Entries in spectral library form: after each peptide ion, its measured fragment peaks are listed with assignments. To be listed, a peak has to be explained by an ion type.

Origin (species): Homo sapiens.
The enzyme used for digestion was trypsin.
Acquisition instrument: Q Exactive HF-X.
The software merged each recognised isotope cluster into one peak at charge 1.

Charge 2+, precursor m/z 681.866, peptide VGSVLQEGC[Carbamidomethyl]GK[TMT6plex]
101.071 5 imm Q
145.061 4 internal GS
157.097 15 b2
159.113 12 internal SV-28
185.165 6 internal VL-28
187.108 6 internal SV
213.160 9 internal VL
216.134 5 a3
226.119 64 b3-18
230.170 49 cleaved tag
242.150 21 internal LQ
244.129 52 b3
258.109 6 internal QE
315.129 4 internal QEG
315.203 19 a4
325.187 23 b4-18
343.198 8 b4
357.213 16 internal GSVL
371.192 4 internal LQE
376.276 26 y1
433.297 43 y2
438.271 4 b5-18
593.328 23 y3
650.349 100 y4
761.382 13 y5-18
779.392 74 y5
889.440 18 y6-18
890.424 34 y6-17
907.451 43 y6
1020.536 33 y7
1206.643 12 y9
Match probability: 99%

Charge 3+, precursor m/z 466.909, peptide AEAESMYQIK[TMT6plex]
101.071 10 imm Q
102.055 13 imm E
104.053 8 imm M
136.076 88 imm Y
173.092 26 a2
183.076 3 b2-18
191.085 3 internal SM-28
199.071 4 internal ES-18
201.087 32 b2
217.082 3 internal ES
219.080 4 internal SM
230.170 27 cleaved tag
270.108 12 internal AES-18
272.124 8 b3
288.119 15 internal AES
292.129 7 internal YQ
359.249 2 y1-17
376.276 100 y1
401.166 2 b4
419.160 2 internal AESM
470.188 3 b5-18
488.198 2 b5
489.359 55 y2
599.407 10 y3-18
600.392 20 y3-17
617.418 15 y3
780.482 5 y4
Match probability: 99%

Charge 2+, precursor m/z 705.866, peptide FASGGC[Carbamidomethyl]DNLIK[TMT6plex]
120.081 42 imm F
133.043 10 imm C(cam)
191.118 20 a2
202.082 5 internal SGG
218.060 3 internal GC[Carbamidomethyl]
219.113 19 b2
228.134 3 internal NL
230.077 3 internal DN
230.170 47 cleaved tag
275.081 5 internal GGC[Carbamidomethyl]
276.065 4 internal C[Carbamidomethyl]D
306.145 3 b3
333.086 3 internal GC[Carbamidomethyl]D
362.113 4 internal SGGC[Carbamidomethyl]
376.276 100 y1
390.107 8 internal C[Carbamidomethyl]DN
489.360 84 y2
602.444 23 y3
716.487 18 y4
831.515 14 y5
991.544 3 y6
1048.567 3 y7
1105.585 5 y8
1192.624 7 y9
Match probability: 99%

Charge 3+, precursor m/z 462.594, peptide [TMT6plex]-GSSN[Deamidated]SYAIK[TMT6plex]
136.076 100 imm Y
230.170 48 cleaved tag
287.191 5 b1
374.224 4 b2
376.275 91 y1
489.360 35 y2
560.397 22 y3
576.283 46 b4
635.320 8 a5
645.305 18 b5-18
663.315 36 b5
798.383 11 a6
826.378 11 b6
897.413 3 b7
Match probability: 98%

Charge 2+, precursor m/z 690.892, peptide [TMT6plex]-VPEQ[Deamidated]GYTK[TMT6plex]
102.055 7 imm E
136.076 7 imm Y
230.170 100 cleaved tag
301.243 41 a1
329.238 48 b1
356.146 3 internal PEQ[Deamidated]
376.276 14 y1
477.325 13 y2
697.410 13 y4
826.453 10 y5
955.498 4 y6
1052.549 57 y7
Match probability: 99%